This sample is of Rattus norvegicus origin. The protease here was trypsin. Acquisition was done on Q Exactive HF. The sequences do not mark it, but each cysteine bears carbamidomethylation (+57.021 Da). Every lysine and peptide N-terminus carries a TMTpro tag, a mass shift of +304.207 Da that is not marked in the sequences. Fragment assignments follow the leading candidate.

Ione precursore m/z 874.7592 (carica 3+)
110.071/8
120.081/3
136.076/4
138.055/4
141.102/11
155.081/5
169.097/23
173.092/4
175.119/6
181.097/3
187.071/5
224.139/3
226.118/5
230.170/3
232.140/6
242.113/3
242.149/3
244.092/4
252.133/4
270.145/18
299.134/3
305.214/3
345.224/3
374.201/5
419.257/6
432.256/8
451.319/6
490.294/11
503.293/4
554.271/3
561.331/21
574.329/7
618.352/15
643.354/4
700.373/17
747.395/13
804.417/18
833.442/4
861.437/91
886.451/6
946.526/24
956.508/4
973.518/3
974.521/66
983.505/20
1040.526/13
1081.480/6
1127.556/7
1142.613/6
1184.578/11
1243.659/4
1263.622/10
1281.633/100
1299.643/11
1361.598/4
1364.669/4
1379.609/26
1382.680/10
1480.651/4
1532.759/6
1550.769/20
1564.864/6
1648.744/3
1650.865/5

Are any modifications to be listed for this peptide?
Yes, phosphorylation on S19.

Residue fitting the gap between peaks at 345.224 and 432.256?
For a gap of 87.032, the match is serine (S), with residue mass 87.032.

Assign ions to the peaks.
175.119	y1 +R
232.140	y2 +G
345.224	y3 +L
432.256	y4 +S
503.293	y5 +A
574.329	y6 +A
1081.480	y10
1379.609	y14
1480.651	y15 +T
1648.744	y17 +PA
419.257	b1 +N
490.294	b2 +A
561.331	b3 +A
618.352	b4 +G
747.395	b5 +E
804.417	b6 +G
861.437	b7 +G
974.521	b8 +L
1142.613	b10 +PA
1243.659	b11 +T
643.354	y7-H3PO4
700.373	y8-H3PO4
886.451	y9-H3PO4
983.505	y10-H3PO4
1040.526	y11-H3PO4
1127.556	y12-H3PO4
1184.578	y13-H3PO4
1281.633	y14-H3PO4
1361.598	y14-H2O
1382.680	y15-H3PO4
1550.769	y17-H3PO4
956.508	b8-H2O
833.442	a7
946.526	a8
141.102	internal PA-CO
155.081	internal PG
169.097	internal PA
173.092	internal AT
187.071	internal GE
242.113	internal PGS
244.092	internal GEG
252.133	internal PAT-H2O
270.145	internal PAT
299.134	internal PGSG
305.214	whole tag

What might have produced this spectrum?
NAAGEGGLPATPGSGPWGS(ph)AASLGR, probability 0.99